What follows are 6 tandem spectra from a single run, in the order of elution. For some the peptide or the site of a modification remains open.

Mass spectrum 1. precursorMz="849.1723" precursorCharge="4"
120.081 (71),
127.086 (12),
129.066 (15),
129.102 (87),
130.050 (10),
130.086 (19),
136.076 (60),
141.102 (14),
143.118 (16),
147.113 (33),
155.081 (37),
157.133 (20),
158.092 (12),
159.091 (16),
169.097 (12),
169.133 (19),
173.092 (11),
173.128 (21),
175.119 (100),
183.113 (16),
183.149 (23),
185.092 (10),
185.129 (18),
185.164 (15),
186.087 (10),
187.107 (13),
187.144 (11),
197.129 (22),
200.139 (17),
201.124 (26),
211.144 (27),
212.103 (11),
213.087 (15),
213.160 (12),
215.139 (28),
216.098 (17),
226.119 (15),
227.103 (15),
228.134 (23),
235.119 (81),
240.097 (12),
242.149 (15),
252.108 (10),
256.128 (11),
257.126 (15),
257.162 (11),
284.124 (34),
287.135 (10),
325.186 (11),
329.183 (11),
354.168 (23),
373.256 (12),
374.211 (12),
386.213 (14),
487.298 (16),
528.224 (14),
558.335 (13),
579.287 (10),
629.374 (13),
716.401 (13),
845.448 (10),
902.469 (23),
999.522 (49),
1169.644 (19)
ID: HPHNIDFHSVTGMHGGASDLLVAPGESAAIQAR at M+1 (85%)
Formula: C146H226N46O46S; Calculated mass: 3391.6480 Da; Order not shown by the fragments: H1-P2, H3-A23, Q31-A32
Annotation:
120.081 (71) <imm F>,
127.086 (12) <unknown>,
129.066 (15) <unknown>,
129.102 (87) <unknown>,
130.050 (10) <unknown>,
130.086 (19) <unknown>,
136.076 (60) <unknown>,
141.102 (14) <unknown>,
143.118 (16) <unknown>,
147.113 (33) <unknown>,
155.081 (37) <unknown>,
157.133 (20) <unknown>,
158.092 (12) <y1-NH3>,
159.091 (16) <unknown>,
169.097 (12) <unknown>,
169.133 (19) <unknown>,
173.092 (11) <unknown>,
173.128 (21) <unknown>,
175.119 (100) <y1>,
183.113 (16) <unknown>,
183.149 (23) <unknown>,
185.092 (10) <unknown>,
185.129 (18) <unknown>,
185.164 (15) <unknown>,
186.087 (10) <int(GGA)>,
187.107 (13) <unknown>,
187.144 (11) <unknown>,
197.129 (22) <unknown>,
200.139 (17) <unknown>,
201.124 (26) <unknown>,
211.144 (27) <unknown>,
212.103 (11) <unknown>,
213.087 (15) <unknown>,
213.160 (12) <unknown>,
215.139 (28) <unknown>,
216.098 (17) <int(GAS)>,
226.119 (15) <int(APG)>,
227.103 (15) <unknown>,
228.134 (23) <unknown>,
235.119 (81) <b2>,
240.097 (12) <unknown>,
242.149 (15) <unknown>,
252.108 (10) <int(HGG)>,
256.128 (11) <unknown>,
257.126 (15) <unknown>,
257.162 (11) <unknown>,
284.124 (34) <int(PGE)>,
287.135 (10) <unknown>,
325.186 (11) <int(VAPG)>,
329.183 (11) <unknown>,
354.168 (23) <b3-H2O>,
373.256 (12) <unknown>,
374.211 (12) <y3>,
386.213 (14) <unknown>,
487.298 (16) <y4>,
528.224 (14) <unknown>,
558.335 (13) <y5>,
579.287 (10) <unknown>,
629.374 (13) <y6>,
716.401 (13) <y7>,
845.448 (10) <y8>,
902.469 (23) <y9>,
999.522 (49) <y10>,
1169.644 (19) <unknown>

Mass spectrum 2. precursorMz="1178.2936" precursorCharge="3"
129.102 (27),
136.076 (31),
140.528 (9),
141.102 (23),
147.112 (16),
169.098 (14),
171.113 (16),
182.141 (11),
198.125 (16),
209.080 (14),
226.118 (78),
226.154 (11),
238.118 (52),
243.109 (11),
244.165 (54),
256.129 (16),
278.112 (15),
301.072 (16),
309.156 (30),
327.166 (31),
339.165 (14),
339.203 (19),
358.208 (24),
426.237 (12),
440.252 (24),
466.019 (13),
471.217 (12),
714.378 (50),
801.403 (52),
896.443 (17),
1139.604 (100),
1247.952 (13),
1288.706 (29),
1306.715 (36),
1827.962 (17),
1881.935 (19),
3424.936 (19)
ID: VAGVVGHLNSGTTIPASAIYNQAGLPQISPSATNPK at M+2 (55%)
Annotation:
129.102 (27) <y1-H2O>,
136.076 (31) <imm Y>,
140.528 (9) <unknown>,
141.102 (23) <int(PA-CO)>,
147.112 (16) <y1>,
169.098 (14) <int(PA)>,
171.113 (16) <b2>,
182.141 (11) <unknown>,
198.125 (16) <int(PQ-CO)>,
209.080 (14) <unknown>,
226.118 (78) <int(PQ)>,
226.154 (11) <y2-H2O>,
238.118 (52) <int(PAS-H2O)>,
243.109 (11) <int(NQ)>,
244.165 (54) <y2>,
256.129 (16) <int(PAS)>,
278.112 (15) <int(YN)>,
301.072 (16) <unknown>,
309.156 (30) <unknown>,
327.166 (31) <int(PASA)>,
339.165 (14) <unknown>,
339.203 (19) <int(LPQ)>,
358.208 (24) <y3>,
426.237 (12) <int(PQIS)>,
440.252 (24) <int(PASAI)>,
466.019 (13) <unknown>,
471.217 (12) <int(PSATN)>,
714.378 (50) <y7>,
801.403 (52) <y8>,
896.443 (17) <unknown>,
1139.604 (100) <y11>,
1247.952 (13) <unknown>,
1288.706 (29) <b14-H2O>,
1306.715 (36) <b14>,
1827.962 (17) <unknown>,
1881.935 (19) <unknown>,
3424.936 (19) <unknown>

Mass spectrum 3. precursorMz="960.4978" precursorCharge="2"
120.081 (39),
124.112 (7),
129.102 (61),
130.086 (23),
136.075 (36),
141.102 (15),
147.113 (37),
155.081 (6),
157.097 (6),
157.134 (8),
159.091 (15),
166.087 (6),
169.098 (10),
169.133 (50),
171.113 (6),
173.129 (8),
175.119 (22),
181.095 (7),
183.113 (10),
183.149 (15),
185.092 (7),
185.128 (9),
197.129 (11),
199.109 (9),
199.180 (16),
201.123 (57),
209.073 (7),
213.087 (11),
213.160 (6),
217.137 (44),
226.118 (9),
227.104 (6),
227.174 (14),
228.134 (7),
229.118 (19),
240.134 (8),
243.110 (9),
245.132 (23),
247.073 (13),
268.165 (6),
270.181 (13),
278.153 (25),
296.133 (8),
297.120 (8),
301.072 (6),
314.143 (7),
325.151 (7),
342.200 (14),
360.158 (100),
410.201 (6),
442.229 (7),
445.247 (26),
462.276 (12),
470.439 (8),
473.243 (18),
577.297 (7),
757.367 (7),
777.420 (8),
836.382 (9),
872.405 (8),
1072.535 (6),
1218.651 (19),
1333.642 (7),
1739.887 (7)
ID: LMDILDPTDKTVDALMK at M+1 (50%) / LMDIIDPTDKTVDALMK at M+1 (50%)
The I/L forms fit the peaks equally well.
Annotation for the leading candidate:
120.081 (39) <unknown>,
124.112 (7) <unknown>,
129.102 (61) <y1-H2O>,
130.086 (23) <y1-NH3>,
136.075 (36) <unknown>,
141.102 (15) <unknown>,
147.113 (37) <y1>,
155.081 (6) <unknown>,
157.097 (6) <unknown>,
157.134 (8) <unknown>,
159.091 (15) <unknown>,
166.087 (6) <unknown>,
169.098 (10) <unknown>,
169.133 (50) <unknown>,
171.113 (6) <unknown>,
173.129 (8) <unknown>,
175.119 (22) <unknown>,
181.095 (7) <unknown>,
183.113 (10) <unknown>,
183.149 (15) <unknown>,
185.092 (7) <unknown>,
185.128 (9) <unknown>,
197.129 (11) <unknown>,
199.109 (9) <unknown>,
199.180 (16) <unknown>,
201.123 (57) <unknown>,
209.073 (7) <unknown>,
213.087 (11) <unknown>,
213.160 (6) <unknown>,
217.137 (44) <a2>,
226.118 (9) <unknown>,
227.104 (6) <unknown>,
227.174 (14) <unknown>,
228.134 (7) <unknown>,
229.118 (19) <unknown>,
240.134 (8) <unknown>,
243.110 (9) <unknown>,
245.132 (23) <b2>,
247.073 (13) <unknown>,
268.165 (6) <unknown>,
270.181 (13) <unknown>,
278.153 (25) <y2>,
296.133 (8) <unknown>,
297.120 (8) <unknown>,
301.072 (6) <unknown>,
314.143 (7) <unknown>,
325.151 (7) <unknown>,
342.200 (14) <int(DIL)>,
360.158 (100) <b3>,
410.201 (6) <unknown>,
442.229 (7) <int(PTDK)>,
445.247 (26) <y4-NH3>,
462.276 (12) <y4>,
470.439 (8) <unknown>,
473.243 (18) <b4>,
577.297 (7) <y5>,
757.367 (7) <unknown>,
777.420 (8) <y7>,
836.382 (9) <unknown>,
872.405 (8) <unknown>,
1072.535 (6) <unknown>,
1218.651 (19) <y11>,
1333.642 (7) <unknown>,
1739.887 (7) <unknown>

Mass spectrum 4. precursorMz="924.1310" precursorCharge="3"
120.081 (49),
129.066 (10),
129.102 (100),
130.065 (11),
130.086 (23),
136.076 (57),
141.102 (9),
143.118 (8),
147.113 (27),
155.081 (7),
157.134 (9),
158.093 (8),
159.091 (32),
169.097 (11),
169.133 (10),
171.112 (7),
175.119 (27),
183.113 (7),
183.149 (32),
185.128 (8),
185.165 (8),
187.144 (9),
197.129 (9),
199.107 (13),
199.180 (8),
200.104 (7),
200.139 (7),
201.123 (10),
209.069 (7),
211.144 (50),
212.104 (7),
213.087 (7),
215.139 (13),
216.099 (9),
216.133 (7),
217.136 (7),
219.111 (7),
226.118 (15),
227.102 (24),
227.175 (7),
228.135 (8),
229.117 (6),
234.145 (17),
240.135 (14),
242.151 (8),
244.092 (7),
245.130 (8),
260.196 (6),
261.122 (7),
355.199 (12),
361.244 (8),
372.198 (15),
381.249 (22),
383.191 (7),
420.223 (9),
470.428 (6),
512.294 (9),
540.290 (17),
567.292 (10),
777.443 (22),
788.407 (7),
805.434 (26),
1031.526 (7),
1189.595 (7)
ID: TNRPAPPAPEKEGYAYFAQLFWSK at M+2 (85%)
Formula: C131H186N32O35; Calculated mass: 2767.3758 Da; Order not shown by the fragments: T1-N2, P4-A5, P6-A8, P9-E10, K11-A15, Y16-L20
Annotation:
120.081 (49) <imm F>,
129.066 (10) <unknown>,
129.102 (100) <y1-H2O>,
130.065 (11) <unknown>,
130.086 (23) <y1-NH3>,
136.076 (57) <imm Y>,
141.102 (9) <unknown>,
143.118 (8) <unknown>,
147.113 (27) <y1>,
155.081 (7) <unknown>,
157.134 (9) <unknown>,
158.093 (8) <unknown>,
159.091 (32) <imm W>,
169.097 (11) <unknown>,
169.133 (10) <unknown>,
171.112 (7) <unknown>,
175.119 (27) <unknown>,
183.113 (7) <unknown>,
183.149 (32) <unknown>,
185.128 (8) <unknown>,
185.165 (8) <unknown>,
187.144 (9) <unknown>,
197.129 (9) <unknown>,
199.107 (13) <unknown>,
199.180 (8) <unknown>,
200.104 (7) <unknown>,
200.139 (7) <unknown>,
201.123 (10) <unknown>,
209.069 (7) <unknown>,
211.144 (50) <unknown>,
212.104 (7) <unknown>,
213.087 (7) <unknown>,
215.139 (13) <unknown>,
216.099 (9) <b2>,
216.133 (7) <y2-H2O>,
217.136 (7) <unknown>,
219.111 (7) <unknown>,
226.118 (15) <unknown>,
227.102 (24) <unknown>,
227.175 (7) <unknown>,
228.135 (8) <unknown>,
229.117 (6) <unknown>,
234.145 (17) <y2>,
240.135 (14) <unknown>,
242.151 (8) <unknown>,
244.092 (7) <unknown>,
245.130 (8) <unknown>,
260.196 (6) <unknown>,
261.122 (7) <unknown>,
355.199 (12) <int(PEK)>,
361.244 (8) <unknown>,
372.198 (15) <b3>,
381.249 (22) <unknown>,
383.191 (7) <unknown>,
420.223 (9) <y3>,
470.428 (6) <unknown>,
512.294 (9) <a5>,
540.290 (17) <b5>,
567.292 (10) <y4>,
777.443 (22) <unknown>,
788.407 (7) <b8-NH3>,
805.434 (26) <b8>,
1031.526 (7) <b10>,
1189.595 (7) <y9>

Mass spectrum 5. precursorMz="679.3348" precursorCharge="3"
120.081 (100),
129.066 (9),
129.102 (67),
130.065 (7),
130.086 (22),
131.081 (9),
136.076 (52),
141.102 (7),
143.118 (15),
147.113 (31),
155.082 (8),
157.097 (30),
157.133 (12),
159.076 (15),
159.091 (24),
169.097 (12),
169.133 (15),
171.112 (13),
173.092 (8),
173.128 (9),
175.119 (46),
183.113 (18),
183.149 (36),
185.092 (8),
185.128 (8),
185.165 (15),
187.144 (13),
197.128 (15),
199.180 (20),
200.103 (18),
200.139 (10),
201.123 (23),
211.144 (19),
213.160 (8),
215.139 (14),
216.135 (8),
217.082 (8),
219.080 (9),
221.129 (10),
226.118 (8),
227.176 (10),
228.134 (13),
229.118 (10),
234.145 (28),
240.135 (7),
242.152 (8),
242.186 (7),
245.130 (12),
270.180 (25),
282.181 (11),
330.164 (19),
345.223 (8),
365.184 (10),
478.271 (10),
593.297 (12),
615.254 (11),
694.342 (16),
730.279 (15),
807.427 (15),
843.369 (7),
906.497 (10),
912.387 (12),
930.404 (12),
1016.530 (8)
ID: DMRPDDLSAQVLTDLMSK at M+1 (99%)
Formula: C84H143N23O31S2; Calculated mass: 2033.9762 Da; Order not shown by the fragments: D1-D5, A9-Q10
Annotation:
120.081 (100) <unknown>,
129.066 (9) <unknown>,
129.102 (67) <y1-H2O>,
130.065 (7) <unknown>,
130.086 (22) <y1-NH3>,
131.081 (9) <unknown>,
136.076 (52) <unknown>,
141.102 (7) <unknown>,
143.118 (15) <unknown>,
147.113 (31) <y1>,
155.082 (8) <unknown>,
157.097 (30) <unknown>,
157.133 (12) <unknown>,
159.076 (15) <unknown>,
159.091 (24) <unknown>,
169.097 (12) <unknown>,
169.133 (15) <unknown>,
171.112 (13) <unknown>,
173.092 (8) <unknown>,
173.128 (9) <unknown>,
175.119 (46) <unknown>,
183.113 (18) <unknown>,
183.149 (36) <unknown>,
185.092 (8) <unknown>,
185.128 (8) <unknown>,
185.165 (15) <unknown>,
187.144 (13) <unknown>,
197.128 (15) <unknown>,
199.180 (20) <unknown>,
200.103 (18) <unknown>,
200.139 (10) <unknown>,
201.123 (23) <unknown>,
211.144 (19) <unknown>,
213.160 (8) <unknown>,
215.139 (14) <unknown>,
216.135 (8) <y2-H2O>,
217.082 (8) <unknown>,
219.080 (9) <a2>,
221.129 (10) <unknown>,
226.118 (8) <unknown>,
227.176 (10) <unknown>,
228.134 (13) <unknown>,
229.118 (10) <unknown>,
234.145 (28) <y2>,
240.135 (7) <unknown>,
242.152 (8) <unknown>,
242.186 (7) <unknown>,
245.130 (12) <unknown>,
270.180 (25) <unknown>,
282.181 (11) <unknown>,
330.164 (19) <int(LTD)>,
345.223 (8) <unknown>,
365.184 (10) <y3>,
478.271 (10) <y4>,
593.297 (12) <y5>,
615.254 (11) <b5>,
694.342 (16) <y6>,
730.279 (15) <b6>,
807.427 (15) <y7>,
843.369 (7) <b7>,
906.497 (10) <y8>,
912.387 (12) <b8-H2O>,
930.404 (12) <b8>,
1016.530 (8) <y9-H2O>

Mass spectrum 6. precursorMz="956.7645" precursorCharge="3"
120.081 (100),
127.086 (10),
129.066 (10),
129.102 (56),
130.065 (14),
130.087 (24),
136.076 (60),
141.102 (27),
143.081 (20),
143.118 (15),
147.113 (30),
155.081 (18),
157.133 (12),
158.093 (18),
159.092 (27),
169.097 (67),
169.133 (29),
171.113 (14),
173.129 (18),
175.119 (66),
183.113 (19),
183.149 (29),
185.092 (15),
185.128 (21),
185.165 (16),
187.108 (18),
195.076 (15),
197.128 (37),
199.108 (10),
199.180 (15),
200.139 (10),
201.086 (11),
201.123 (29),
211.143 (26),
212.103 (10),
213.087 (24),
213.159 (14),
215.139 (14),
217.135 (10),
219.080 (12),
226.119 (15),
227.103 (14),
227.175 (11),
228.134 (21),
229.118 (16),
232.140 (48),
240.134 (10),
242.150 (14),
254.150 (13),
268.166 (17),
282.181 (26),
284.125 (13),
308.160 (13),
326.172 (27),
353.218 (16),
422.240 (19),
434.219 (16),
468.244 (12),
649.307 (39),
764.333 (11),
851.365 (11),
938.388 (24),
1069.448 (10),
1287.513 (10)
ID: ETIAAEDILHDMGAISMMSSDSQAMGR at M+1 (90%)
Formula: C115H191N33O44S4; Calculated mass: 2866.2606 Da; Order not shown by the fragments: E1-I15, S16-M17, S22-Q23, A24-M25
Annotation:
120.081 (100) <unknown>,
127.086 (10) <unknown>,
129.066 (10) <unknown>,
129.102 (56) <unknown>,
130.065 (14) <unknown>,
130.087 (24) <unknown>,
136.076 (60) <unknown>,
141.102 (27) <unknown>,
143.081 (20) <unknown>,
143.118 (15) <unknown>,
147.113 (30) <unknown>,
155.081 (18) <unknown>,
157.133 (12) <unknown>,
158.093 (18) <y1-NH3>,
159.092 (27) <unknown>,
169.097 (67) <unknown>,
169.133 (29) <unknown>,
171.113 (14) <unknown>,
173.129 (18) <unknown>,
175.119 (66) <y1>,
183.113 (19) <unknown>,
183.149 (29) <unknown>,
185.092 (15) <unknown>,
185.128 (21) <unknown>,
185.165 (16) <unknown>,
187.108 (18) <unknown>,
195.076 (15) <unknown>,
197.128 (37) <unknown>,
199.108 (10) <unknown>,
199.180 (15) <unknown>,
200.139 (10) <unknown>,
201.086 (11) <unknown>,
201.123 (29) <unknown>,
211.143 (26) <unknown>,
212.103 (10) <unknown>,
213.087 (24) <b2-H2O>,
213.159 (14) <unknown>,
215.139 (14) <unknown>,
217.135 (10) <unknown>,
219.080 (12) <unknown>,
226.119 (15) <unknown>,
227.103 (14) <unknown>,
227.175 (11) <unknown>,
228.134 (21) <unknown>,
229.118 (16) <unknown>,
232.140 (48) <y2>,
240.134 (10) <unknown>,
242.150 (14) <int(GAI)>,
254.150 (13) <unknown>,
268.166 (17) <unknown>,
282.181 (26) <unknown>,
284.125 (13) <unknown>,
308.160 (13) <unknown>,
326.172 (27) <b3-H2O>,
353.218 (16) <unknown>,
422.240 (19) <unknown>,
434.219 (16) <y4>,
468.244 (12) <b5-H2O>,
649.307 (39) <y6>,
764.333 (11) <y7>,
851.365 (11) <y8>,
938.388 (24) <y9>,
1069.448 (10) <y10>,
1287.513 (10) <y12>

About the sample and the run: Bead-beating in TEAB/NaDOC/B-PER, TCA precipitation, urea, DTT/IAA, trypsin digestion, HLB SPE; nanoLC C18 150-min gradient on Q Exactive Plus, DDA top10 HCD. Sample details: organism: wastewater treatment plant microbial community; extract: total protein, tryptic peptides. Cleaved with trypsin. MS instrument: Q Exactive Plus | fragmentation: HCD.